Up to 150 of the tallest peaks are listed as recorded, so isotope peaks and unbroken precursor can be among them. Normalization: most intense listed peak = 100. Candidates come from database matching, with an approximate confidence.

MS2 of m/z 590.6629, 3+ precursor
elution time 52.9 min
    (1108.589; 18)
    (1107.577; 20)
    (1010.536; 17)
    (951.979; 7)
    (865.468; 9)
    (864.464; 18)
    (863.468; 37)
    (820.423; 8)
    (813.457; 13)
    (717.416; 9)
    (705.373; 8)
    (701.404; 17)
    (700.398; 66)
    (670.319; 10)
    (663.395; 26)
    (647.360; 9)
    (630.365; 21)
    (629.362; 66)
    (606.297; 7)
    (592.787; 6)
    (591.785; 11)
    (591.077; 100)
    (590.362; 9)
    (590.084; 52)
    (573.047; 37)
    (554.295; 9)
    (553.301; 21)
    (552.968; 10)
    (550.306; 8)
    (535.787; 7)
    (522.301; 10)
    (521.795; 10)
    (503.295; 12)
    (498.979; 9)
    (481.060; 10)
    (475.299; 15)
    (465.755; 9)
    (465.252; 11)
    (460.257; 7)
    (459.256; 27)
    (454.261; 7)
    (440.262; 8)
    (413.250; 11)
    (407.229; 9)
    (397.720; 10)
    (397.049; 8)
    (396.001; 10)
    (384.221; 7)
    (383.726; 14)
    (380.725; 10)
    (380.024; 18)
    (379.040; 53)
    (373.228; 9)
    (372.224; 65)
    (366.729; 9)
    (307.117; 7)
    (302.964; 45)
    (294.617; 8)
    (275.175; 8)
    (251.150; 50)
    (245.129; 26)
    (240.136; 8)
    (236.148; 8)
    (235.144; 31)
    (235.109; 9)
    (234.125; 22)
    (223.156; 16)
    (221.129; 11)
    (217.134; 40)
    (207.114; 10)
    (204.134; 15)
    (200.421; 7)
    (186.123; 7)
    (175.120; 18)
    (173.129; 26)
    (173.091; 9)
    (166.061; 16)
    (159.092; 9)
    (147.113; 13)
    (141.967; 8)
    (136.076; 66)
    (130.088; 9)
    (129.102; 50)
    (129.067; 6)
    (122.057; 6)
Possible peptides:
  LHGGKGLPFYAGLSPAGK | 99%
Mass error: +2.5 ppm
Share of listed intensity explained: 52%
Cleavages seen: 13 of 17
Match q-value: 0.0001
From protein: MAX gene-associated protein (MGA, Q8IWI9)
Protein positions: 1444-1461
Protein's organism: Homo sapiens
Stretches of unproven order: G3-G6, G12-L13
Ions assigned: 129.067 -> internal AG, 129.102 -> y1-H2O, 130.088 -> y1-NH3, 136.076 -> imm(Y), 147.113 -> y1, 186.123 -> y2-H2O, 204.134 -> y2, 207.114 -> internal YA-CO, 217.134 -> internal PF-CO, 221.129 -> y5-H2O 2+, 223.156 -> a2, 235.109 -> internal YA, 245.129 -> internal PF, 251.150 -> b2, 275.175 -> y3, 372.224 -> y4, 373.228 -> y4 M+1, 380.725 -> b8 2+, 454.261 -> b9 2+, 459.256 -> y5, 460.257 -> y5 M+1, 535.787 -> b10 2+, 550.306 -> b6, 552.968 -> y17 3+, 554.295 -> y11 2+, 629.362 -> y7, 630.365 -> y7 M+1, 647.360 -> b13-H2O 2+, 663.395 -> b7, 700.398 -> y8, 701.404 -> y8 M+1, 820.423 -> y17-NH3 2+, 863.468 -> y9, 864.464 -> y9 M+1, 865.468 -> y9 M+2, 1010.536 -> y10, 1107.577 -> y11, 1108.589 -> y11 M+1

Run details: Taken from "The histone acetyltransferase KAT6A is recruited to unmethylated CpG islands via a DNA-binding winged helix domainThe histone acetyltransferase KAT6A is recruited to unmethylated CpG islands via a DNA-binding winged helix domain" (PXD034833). Sample from Homo sapiens. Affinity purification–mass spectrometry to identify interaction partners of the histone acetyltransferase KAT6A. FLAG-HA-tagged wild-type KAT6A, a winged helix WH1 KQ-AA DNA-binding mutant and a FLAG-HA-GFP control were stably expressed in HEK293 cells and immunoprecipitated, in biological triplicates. Sample conditions: strain: HEK293; material: cells; extract: FLAG immunoprecipitation. The peptides result from digestion with trypsin. Which instrument and fragmentation? Q Exactive HF and HCD.